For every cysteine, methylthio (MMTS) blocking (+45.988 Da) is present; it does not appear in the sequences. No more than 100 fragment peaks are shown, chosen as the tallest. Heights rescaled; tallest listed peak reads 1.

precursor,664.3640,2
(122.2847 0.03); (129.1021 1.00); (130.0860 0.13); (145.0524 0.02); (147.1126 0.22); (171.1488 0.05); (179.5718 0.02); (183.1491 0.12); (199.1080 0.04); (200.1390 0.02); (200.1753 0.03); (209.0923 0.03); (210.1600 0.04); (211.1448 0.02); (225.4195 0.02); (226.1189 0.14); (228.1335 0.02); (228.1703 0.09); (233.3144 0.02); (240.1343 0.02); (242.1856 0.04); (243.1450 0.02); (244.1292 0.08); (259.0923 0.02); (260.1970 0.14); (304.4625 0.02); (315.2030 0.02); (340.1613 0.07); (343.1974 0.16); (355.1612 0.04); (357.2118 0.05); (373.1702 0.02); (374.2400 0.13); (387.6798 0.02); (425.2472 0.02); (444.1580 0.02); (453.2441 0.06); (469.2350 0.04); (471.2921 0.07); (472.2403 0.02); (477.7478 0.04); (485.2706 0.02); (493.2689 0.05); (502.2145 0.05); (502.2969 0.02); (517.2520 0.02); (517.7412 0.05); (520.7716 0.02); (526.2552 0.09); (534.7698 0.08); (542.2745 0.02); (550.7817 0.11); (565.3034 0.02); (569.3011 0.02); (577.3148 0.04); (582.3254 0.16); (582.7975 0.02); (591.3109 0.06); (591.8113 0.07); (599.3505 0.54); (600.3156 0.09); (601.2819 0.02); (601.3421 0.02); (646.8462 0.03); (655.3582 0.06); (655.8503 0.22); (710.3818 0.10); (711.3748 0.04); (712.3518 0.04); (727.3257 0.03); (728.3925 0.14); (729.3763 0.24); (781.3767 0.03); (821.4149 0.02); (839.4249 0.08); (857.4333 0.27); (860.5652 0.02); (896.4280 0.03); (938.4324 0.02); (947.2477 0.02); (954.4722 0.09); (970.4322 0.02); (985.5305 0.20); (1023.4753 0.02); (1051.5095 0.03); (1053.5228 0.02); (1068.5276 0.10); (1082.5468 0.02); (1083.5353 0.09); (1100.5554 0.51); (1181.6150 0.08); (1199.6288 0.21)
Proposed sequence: KVDKEEPQNLK
How sure: 99%
Formula: C57H98N16O20 | Monoisotopic mass: 1326.7143 Da | Precursor mass error: -0.7 ppm | Backbone bonds with an ion: 10 of 10 | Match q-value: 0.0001 | Precursor neutral mass: 1326.713 Da | Order not shown by the fragments: none
Assignments: y1-H2O+ (129.1021) | y1-NH3+ (130.0860) | y1+ (147.1126) | NL-CO internal (200.1390) | a2+ (200.1753) | b2-H2O+ (210.1600) | b2-NH3+ (211.1448) | PQ internal (226.1189) | NL internal (228.1335) | b2+ (228.1703) | y2-H2O+ (242.1856) | DK internal (244.1292) | EE internal (259.0923) | y2+ (260.1970) | a3+ (315.2030) | PQN internal (340.1613) | b3+ (343.1974) | EPQ internal (355.1612) | y3-NH3+ (357.2118) | DKE internal (373.1702) | y3+ (374.2400) | PQNL internal (453.2441) | b8-NH3++ (469.2350) | b4+ (471.2921) | VDKE internal (472.2403) | b8++ (477.7478) | y4-NH3+ (485.2706) | y8++ (493.2689) | DKEE internal (502.2145) | y4+ (502.2969) | b9-NH3++ (526.2552) | b9++ (534.7698) | y9-NH3++ (542.2745) | y9++ (550.7817) | b5-H2O+ (582.3254) | b10-NH3++ (582.7975) | b10++ (591.3109) | b10++ isotope (591.8113) | y5+ (599.3505) | y10++ (600.3156) | parent-H2O++ (655.3582) | parent-NH3++ (655.8503) | y6-H2O+ (710.3818) | b6-NH3+ (712.3518) | y6+ (728.3925) | b6+ (729.3763) | y7-H2O+ (839.4249) | y7+ (857.4333) | y8+ (985.5305) | b9-NH3+ (1051.5095) | b9+ (1068.5276) | y9-H2O+ (1082.5468) | y9-NH3+ (1083.5353) | y9+ (1100.5554) | b10+ (1181.6150) | y10+ (1199.6288)

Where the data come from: Species sampled: Marchantia polymorpha. Protease used: trypsin. The measurements used Orbitrap Exploris 480 as the mass spectrometer and HCD for fragmentation.